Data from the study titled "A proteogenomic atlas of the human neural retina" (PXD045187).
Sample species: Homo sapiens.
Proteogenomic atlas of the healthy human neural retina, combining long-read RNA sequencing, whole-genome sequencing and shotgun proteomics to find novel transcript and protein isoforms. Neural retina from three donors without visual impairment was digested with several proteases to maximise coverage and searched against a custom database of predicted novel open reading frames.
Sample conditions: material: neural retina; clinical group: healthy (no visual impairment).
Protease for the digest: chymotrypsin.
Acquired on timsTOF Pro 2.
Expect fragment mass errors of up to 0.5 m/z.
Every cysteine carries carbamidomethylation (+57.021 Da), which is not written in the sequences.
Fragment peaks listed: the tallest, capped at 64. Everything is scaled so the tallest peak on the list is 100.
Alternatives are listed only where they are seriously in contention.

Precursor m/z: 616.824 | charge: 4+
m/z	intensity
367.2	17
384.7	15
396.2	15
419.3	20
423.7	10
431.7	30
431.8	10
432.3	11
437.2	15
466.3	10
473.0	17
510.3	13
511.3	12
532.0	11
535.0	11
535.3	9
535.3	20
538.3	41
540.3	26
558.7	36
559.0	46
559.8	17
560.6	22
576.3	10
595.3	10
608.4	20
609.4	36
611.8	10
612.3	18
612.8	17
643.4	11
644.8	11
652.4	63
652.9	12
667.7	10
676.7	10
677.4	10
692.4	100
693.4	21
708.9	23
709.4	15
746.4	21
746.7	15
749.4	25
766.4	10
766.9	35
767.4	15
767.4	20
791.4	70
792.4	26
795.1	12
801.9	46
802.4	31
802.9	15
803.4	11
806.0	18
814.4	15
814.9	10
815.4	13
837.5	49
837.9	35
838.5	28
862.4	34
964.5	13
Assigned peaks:
y3 +KGY 367.2
y4 +V 466.3
y6 +AA 608.4
y8 +TK 837.5
y12^2+ 652.4
y13^2+ +L 708.9
y14^2+ +D 766.4
y15^2+ +A 801.9
y16^3+ +A 559.0
b4 437.2
b5 +T 538.3
b7 +PG 692.4
b8 +V 791.4
b8^2+ 396.2
b9 +A 862.4
b9^2+ 431.7
b16^2+ 814.4
a5 510.3
y8^2+ or b4-H2O 419.3
b8 isotope 792.4
Sequence: DIAHTPGVAADLSHIETKAAVKGY
Confidence in the match: very strong, 99%
Other candidates: nothing close
Formula: C109H174N30O35; Theoretical neutral mass: 2463.2758 Da; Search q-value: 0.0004; Order not shown by the fragments: D1-H4, P6-G7, S13-E16, T17-K18, K22-Y24